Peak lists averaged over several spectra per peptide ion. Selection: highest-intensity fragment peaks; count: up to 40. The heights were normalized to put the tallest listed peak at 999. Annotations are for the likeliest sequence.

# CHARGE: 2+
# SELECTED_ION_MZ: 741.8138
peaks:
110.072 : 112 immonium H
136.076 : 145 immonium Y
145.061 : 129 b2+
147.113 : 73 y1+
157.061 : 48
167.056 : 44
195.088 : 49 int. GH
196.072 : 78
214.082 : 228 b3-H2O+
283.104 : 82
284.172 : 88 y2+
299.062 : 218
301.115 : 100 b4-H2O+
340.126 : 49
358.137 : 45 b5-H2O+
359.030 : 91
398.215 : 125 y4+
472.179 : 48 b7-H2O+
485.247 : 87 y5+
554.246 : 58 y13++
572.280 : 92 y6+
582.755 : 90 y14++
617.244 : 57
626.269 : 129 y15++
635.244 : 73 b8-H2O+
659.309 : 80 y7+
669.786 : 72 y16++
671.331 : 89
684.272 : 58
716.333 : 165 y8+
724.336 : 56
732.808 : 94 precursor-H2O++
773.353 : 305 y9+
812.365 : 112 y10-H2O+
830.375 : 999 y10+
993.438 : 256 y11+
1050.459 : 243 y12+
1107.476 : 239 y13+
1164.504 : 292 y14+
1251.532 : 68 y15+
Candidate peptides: {"GSSSGGGYGGGSSSGGHK": "high, 99%"}
Mods: none | Chemical formula: C57H87N21O26 | Theoretical neutral mass: 1481.6131 Da | Share of listed intensity explained: 84% | Cleavages seen: 15 of 17 | From protein: Keratin, type I cytoskeletal 10 (KRT10, P13645) | Taxon: Homo sapiens | Residues whose order the peaks leave open: G1-S2

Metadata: Biological source: Homo sapiens. Peptide fragmentation: HCD.